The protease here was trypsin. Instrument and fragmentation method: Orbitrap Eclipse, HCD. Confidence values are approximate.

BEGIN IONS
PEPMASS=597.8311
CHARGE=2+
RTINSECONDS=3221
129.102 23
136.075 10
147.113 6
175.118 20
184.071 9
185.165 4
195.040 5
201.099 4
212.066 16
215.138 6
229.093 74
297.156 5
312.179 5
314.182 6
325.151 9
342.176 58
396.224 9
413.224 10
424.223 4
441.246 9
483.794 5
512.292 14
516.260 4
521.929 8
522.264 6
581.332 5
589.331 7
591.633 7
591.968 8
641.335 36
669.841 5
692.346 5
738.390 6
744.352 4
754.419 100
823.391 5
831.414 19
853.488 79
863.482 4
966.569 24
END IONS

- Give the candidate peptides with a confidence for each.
    NNLVLEVTHR, secure, 99%

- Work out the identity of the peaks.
  y_1 at 175.12, a_2 at 201.10, b_2-NH3 at 212.07, b_2 at 229.09, y_2 at 312.18, a_3 at 314.18, b_3-NH3 at 325.15, b_3 at 342.18, y_3 at 413.22, b_4-NH3 at 424.22, b_4 at 441.25, y_8++ at 483.79, y_4 at 512.29, y_5 at 641.34, y_6 at 754.42, y_7 at 853.49, y_8 at 966.57

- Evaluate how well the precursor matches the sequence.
  Computed m/z 597.8331, giving -3.4 ppm error.

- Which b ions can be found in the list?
  b2, b3 and b4.

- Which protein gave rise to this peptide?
  CD109 antigen (H671_4g11682, A0A061I994), residues 382 to 391 (not unique: other genes encoding it, 1).

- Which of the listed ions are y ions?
  y1, y2, y3, y4, y5, y6, y7 and y8.